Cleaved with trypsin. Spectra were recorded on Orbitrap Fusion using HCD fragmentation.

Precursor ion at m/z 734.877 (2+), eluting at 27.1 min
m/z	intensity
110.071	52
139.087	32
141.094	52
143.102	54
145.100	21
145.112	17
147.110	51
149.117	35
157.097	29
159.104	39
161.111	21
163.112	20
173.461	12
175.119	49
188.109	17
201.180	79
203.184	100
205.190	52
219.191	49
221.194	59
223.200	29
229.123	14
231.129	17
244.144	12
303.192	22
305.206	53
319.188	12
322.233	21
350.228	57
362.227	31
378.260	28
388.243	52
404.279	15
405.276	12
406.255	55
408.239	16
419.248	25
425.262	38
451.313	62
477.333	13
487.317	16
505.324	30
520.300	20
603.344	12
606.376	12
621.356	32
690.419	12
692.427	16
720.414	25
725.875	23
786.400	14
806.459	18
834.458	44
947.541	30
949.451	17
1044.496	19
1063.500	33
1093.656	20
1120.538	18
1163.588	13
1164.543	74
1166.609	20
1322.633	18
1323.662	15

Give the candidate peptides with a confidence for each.
(+304.21)-TNYTMEHIR (firm, 98%)

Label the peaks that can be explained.
110.07 = immonium H, 175.12 = y1, 378.26 = a1, 406.26 = b1, 408.24 = y3-NH3, 425.26 = y3, 520.30 = b2, 725.88 = precursor-H2O++, 786.40 = y6, 949.45 = y7, 1044.50 = b6, 1063.50 = y8, 1164.54 = b7-NH3

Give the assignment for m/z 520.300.
Ion b2 is the peak at m/z 520.300: the first 2 residues (TN), charge 1+.

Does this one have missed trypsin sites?
No missed cleavages.

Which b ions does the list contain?
b1, b2 and b6.

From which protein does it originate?
Actinin, alpha 4 (ACTN4, A0A0B8S0C5), residues 725 to 733.